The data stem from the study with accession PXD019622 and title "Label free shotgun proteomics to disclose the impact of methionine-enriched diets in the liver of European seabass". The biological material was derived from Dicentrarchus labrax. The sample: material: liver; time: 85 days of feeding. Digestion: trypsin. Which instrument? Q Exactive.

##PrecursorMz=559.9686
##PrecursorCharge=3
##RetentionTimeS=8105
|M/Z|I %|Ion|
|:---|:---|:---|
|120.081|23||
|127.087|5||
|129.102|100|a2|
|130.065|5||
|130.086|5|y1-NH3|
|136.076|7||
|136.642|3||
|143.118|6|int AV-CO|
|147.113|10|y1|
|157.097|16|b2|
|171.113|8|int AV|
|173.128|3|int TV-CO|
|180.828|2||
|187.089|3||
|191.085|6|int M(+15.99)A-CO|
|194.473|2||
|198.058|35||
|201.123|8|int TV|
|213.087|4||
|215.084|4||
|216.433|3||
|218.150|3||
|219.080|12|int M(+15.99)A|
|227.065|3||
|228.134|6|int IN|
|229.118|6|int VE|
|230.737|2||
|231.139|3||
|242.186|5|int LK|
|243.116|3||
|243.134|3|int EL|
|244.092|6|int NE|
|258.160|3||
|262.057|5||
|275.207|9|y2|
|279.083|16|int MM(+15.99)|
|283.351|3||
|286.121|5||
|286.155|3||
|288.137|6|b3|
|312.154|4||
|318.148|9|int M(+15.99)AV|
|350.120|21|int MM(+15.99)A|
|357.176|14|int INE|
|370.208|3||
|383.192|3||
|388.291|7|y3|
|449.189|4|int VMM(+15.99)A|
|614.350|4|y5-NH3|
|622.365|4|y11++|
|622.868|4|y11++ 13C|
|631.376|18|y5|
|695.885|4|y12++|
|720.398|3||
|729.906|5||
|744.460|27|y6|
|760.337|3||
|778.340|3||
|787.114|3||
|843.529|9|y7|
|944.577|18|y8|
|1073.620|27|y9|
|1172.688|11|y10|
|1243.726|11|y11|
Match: GVMM(+15.99)AVETVINELKK (probable, 95%)
Modifications: oxidation on M4; Cleavages seen: 12 of 14; From protein: 60 kDa heat shock protein, mitochondrial (hspd1, A0A8P4KN40); Protein's organism: Dicentrarchus labrax; Measured neutral mass: 1676.884 Da; Residues the ladder does not order: G1-V2, N11-E12